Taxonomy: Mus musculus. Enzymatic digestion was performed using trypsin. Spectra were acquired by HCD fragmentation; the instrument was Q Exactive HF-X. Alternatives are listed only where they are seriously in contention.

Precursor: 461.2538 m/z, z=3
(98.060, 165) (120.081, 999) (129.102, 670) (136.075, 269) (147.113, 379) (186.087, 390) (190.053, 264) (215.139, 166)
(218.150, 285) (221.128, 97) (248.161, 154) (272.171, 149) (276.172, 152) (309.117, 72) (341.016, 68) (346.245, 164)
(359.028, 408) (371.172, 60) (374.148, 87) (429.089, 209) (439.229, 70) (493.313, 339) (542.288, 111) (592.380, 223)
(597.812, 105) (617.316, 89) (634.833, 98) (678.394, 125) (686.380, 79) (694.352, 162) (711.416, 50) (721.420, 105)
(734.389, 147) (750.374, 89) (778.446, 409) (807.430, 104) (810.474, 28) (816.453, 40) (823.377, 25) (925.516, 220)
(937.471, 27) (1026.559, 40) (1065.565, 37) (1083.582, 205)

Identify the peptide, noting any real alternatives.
{"IGQGTFGEVFKAK": "99%"}

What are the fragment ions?
120.081 -> immonium F; 129.102 -> y1-H2O; 147.113 -> y1; 186.087 -> internal-GQ; 218.150 -> y2; 276.172 -> internal-FK; 346.245 -> y3; 439.229 -> b5-H2O; 493.313 -> y4; 592.380 -> y5; 597.812 -> y11-NH3++; 634.833 -> y12++; 721.420 -> y6; 778.446 -> y7; 925.516 -> y8; 1026.559 -> y9; 1065.565 -> y10-H2O; 1083.582 -> y10

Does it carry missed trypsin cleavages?
The sequence shows 1: after K11.

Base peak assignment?
That's immonium F at m/z 120.081, in other words the immonium ion of phenylalanine.

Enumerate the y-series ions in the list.
y1, y2, y3, y4, y5, y6, y7, y8, y9, y10 and y12.

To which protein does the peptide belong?
Cyclin-dependent kinase 9 (Cdk9, Q99J95), residues 25 to 37.